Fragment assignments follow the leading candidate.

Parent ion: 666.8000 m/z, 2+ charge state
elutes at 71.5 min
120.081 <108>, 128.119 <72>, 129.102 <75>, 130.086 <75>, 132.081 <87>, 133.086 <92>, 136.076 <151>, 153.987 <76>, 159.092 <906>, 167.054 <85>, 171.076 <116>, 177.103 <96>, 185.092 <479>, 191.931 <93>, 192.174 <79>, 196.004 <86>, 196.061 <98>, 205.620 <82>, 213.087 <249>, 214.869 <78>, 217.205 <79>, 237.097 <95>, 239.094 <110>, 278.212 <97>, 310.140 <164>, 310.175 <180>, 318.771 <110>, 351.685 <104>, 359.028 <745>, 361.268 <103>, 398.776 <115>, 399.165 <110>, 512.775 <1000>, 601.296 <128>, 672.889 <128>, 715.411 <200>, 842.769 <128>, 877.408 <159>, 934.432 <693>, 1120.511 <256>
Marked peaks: y2+ 310.18; y4+ 601.30; y6+ 877.41; y7+ 934.43; y8+ 1120.51; b2+ 213.09; b3+ 399.17; y1-H2O+ 129.10; y1-NH3+ 130.09; a2+ 185.09; immonium F 120.08; immonium Y 136.08; immonium W 159.09
Best hit: DPWGFEYQYK (0.99)
Formula: C65H81N13O18
Calculated mass: 1331.5823 Da
Bonds covered: 5 of 9

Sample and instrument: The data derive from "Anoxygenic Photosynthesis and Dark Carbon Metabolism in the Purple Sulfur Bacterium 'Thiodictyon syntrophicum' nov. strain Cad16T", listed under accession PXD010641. Species: Candidatus Thiodictyon syntrophicum str. Cad16. Experimental condition: strain: Cad16T; genome: GCA_002813775.1; material: cells from in situ dialysis bag culture; medium: autotrophic Pfennig's medium II; setting: Lake Cadagno chemocline, in situ. Protease used: trypsin. Acquired on Q Exactive with HCD.